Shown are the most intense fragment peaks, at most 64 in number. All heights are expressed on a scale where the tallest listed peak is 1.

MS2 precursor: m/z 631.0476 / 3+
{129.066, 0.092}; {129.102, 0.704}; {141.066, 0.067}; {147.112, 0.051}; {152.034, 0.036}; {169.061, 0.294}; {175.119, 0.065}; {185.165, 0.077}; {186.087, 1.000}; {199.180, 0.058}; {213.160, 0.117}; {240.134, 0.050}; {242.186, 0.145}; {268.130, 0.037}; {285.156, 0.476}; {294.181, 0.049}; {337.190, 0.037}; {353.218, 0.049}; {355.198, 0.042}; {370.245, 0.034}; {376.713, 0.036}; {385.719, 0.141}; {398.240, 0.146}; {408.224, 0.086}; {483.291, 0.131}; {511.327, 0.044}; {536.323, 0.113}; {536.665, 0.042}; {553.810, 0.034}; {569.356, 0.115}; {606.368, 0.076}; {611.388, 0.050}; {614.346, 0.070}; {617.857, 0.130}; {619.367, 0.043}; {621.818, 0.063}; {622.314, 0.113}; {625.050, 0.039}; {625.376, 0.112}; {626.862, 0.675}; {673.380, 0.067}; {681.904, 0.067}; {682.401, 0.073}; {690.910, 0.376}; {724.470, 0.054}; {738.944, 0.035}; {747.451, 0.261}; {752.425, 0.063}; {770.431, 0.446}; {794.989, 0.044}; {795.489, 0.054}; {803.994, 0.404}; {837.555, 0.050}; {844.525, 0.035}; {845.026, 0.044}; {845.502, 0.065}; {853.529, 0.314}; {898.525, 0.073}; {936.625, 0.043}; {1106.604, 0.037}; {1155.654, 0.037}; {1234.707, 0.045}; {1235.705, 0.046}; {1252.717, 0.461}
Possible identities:
- GQVIIKPGTVKPHKNFK | 0.99
Modifications: none | Theoretical neutral mass: 1890.1203 Da | Precursor mass error: +0.3 ppm | Intensity explained: 86% | Cleavages seen: 13 of 16 | Protein: Elongation factor Tu (tuf, B2UQY9) | Residues: 290-306 | Organism: Akkermansia muciniphila
Fragment assignments: b2 (186.09), y1-H2O (129.10), y11²⁺ (626.86), b3 (285.16), y11 (1252.72), y6 (770.43), y14²⁺ (803.99), y12²⁺ (690.91), y15²⁺ (853.53), b2-NH3 (169.06), y13²⁺ (747.45), b4 (398.24), internal IK (242.19), y6²⁺ (385.72), internal PGTVK (483.29), y11-H2O²⁺ (617.86), internal VI (213.16), y15³⁺ (569.36), y4 (536.32), p-NH3³⁺ (625.38), y3 (408.22), internal VI-CO (185.17), y7 (898.53), y12-NH3²⁺ (682.40), y5 (673.38), y12-H2O²⁺ (681.90), y14-H2O²⁺ 13C (795.49), y1 (147.11), y2 (294.18), y11-H2O 13C (1235.71), y11-H2O (1234.71), y14-H2O²⁺ (794.99), y15-H2O²⁺ 13C (845.03), b5 (511.33), internal PGTV (355.20), p-H2O³⁺ (625.05), y10 (1155.65), y5²⁺ (337.19), b3-NH3 (268.13), y15-H2O²⁺ (844.53), y13-NH3²⁺ (738.94), a4 (370.25)

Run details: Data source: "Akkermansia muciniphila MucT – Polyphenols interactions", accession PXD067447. The sample was prepared from Akkermansia muciniphila ATCC BAA-835. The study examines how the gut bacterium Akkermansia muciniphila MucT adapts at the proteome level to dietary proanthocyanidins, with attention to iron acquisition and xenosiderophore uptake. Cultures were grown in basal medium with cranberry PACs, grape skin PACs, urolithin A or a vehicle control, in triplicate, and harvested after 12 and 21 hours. The proteins were cleaved with trypsin. Instrument: Orbitrap Exploris 480, HCD.